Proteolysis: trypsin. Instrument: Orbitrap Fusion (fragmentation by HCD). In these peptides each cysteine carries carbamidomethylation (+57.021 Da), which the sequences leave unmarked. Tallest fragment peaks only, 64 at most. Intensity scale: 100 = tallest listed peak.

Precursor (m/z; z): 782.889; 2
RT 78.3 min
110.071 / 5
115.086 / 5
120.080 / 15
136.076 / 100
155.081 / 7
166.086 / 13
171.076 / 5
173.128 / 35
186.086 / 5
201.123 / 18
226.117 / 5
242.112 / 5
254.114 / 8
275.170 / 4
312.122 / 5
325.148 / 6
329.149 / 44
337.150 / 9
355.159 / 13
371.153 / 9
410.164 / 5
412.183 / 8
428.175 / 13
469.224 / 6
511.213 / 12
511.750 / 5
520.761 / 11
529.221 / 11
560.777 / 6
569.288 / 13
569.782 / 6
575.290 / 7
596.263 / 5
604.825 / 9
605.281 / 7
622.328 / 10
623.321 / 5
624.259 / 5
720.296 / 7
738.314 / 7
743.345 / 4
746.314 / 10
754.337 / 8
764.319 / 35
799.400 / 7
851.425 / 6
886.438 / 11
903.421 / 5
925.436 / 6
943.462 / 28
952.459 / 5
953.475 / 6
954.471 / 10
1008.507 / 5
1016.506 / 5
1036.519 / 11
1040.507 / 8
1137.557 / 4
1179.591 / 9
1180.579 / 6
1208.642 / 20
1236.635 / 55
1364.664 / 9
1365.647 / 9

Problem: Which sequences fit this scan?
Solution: SLGQYLHSGPPVYF (99%)

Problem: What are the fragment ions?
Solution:
- 136.076: Imm-Y
- 1236.635: b12
- 329.149: y2
- 173.128: a2
- 943.462: b9
- 1208.642: a12
- 201.123: b2
- 120.080: Imm-F
- 166.086: y1
- 569.288: b11++
- 520.761: b10++
- 886.438: b8
- 622.328: y5
- 1364.664: y12
- 1179.591: y10
- 1040.507: b10
- 155.081: internal GP
- 799.400: b7
- 560.777: b11-NH3++
- 242.112: internal SGP
- 186.086: internal GQ
- 903.421: y8
- 110.071: Imm-H
- 511.750: b10-H2O++
- 1016.506: y9
- 1137.557: b11

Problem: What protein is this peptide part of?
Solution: NPC intracellular cholesterol transporter 1 (Npc1, G3V7K5), residues 879 to 892.